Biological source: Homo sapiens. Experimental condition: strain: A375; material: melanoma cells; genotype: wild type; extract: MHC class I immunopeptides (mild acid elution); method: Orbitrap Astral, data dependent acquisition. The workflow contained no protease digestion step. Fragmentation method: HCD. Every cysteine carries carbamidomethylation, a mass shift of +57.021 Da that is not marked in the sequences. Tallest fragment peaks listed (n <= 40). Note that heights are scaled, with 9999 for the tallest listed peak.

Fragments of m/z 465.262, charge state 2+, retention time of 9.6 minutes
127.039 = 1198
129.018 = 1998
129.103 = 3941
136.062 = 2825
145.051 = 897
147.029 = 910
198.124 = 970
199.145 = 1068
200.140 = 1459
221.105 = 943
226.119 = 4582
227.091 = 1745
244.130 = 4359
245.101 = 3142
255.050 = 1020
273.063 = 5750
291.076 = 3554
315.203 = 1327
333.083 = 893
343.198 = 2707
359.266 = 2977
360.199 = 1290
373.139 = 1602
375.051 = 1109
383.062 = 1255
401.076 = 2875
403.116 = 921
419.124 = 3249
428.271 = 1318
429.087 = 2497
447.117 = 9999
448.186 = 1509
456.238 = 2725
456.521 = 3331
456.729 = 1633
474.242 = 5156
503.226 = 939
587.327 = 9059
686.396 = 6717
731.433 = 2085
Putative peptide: GSVVINARN 0.99
Molecular formula: C38H68N14O13
Calculated mass: 928.5090 Da
Bond coverage: 4 of 8
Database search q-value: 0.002
Protein's organism: Homo sapiens
Order not shown by the fragments: G1-V3, A7-N9
Marked peaks: 226.119 -> b3-H2O; 244.130 -> b3; 315.203 -> a4; 343.198 -> b4; 360.199 -> y3; 474.242 -> y4; 587.327 -> y5; 686.396 -> y6